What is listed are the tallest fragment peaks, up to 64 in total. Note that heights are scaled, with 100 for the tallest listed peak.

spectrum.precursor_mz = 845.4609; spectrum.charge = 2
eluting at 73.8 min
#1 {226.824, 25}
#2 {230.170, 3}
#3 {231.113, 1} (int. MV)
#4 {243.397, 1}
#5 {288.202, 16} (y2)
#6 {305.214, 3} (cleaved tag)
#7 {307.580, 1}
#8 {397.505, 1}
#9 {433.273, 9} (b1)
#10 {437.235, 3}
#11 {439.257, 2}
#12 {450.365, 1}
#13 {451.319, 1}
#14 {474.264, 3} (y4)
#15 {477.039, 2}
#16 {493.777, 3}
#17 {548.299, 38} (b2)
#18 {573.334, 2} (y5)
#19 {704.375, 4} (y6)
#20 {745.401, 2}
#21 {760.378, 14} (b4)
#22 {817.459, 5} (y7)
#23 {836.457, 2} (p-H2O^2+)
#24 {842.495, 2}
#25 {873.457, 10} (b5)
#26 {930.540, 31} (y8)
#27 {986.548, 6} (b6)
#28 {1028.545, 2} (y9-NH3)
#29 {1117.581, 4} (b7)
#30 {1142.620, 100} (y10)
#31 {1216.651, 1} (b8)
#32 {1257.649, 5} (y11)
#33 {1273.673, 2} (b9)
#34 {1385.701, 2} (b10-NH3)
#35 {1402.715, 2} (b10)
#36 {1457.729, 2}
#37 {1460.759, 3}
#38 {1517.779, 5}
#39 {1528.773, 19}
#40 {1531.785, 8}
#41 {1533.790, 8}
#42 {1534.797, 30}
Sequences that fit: {"[TMTpro]-QDPDIIMVGEIR": 0.99}
Formula: C67[13C]7H125N17[15N]2O23S; Matched intensity: 68%; Source protein: protein-secreting ATPase (Bd1596, Q6MMN0); Location: 382-393; Precursor neutral mass: 1688.907 Da; Stretches of unproven order: P3-D4, I11-R12

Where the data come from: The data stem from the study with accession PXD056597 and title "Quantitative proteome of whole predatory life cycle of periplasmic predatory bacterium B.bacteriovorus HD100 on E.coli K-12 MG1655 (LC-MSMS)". The sample originates from Bdellovibrio bacteriovorus HD100. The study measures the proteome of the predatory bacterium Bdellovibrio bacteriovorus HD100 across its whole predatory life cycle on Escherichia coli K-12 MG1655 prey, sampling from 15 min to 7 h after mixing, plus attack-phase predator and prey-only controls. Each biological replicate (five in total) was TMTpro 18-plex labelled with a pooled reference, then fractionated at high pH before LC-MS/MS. Sample details: strain: HD100 and K-12 MG1655; material: cell pellet; genotype: wild type; medium: Ca/HEPES buffer. Enzyme used for proteolysis: trypsin. Mass spectrometer used: Orbitrap Fusion Lumos.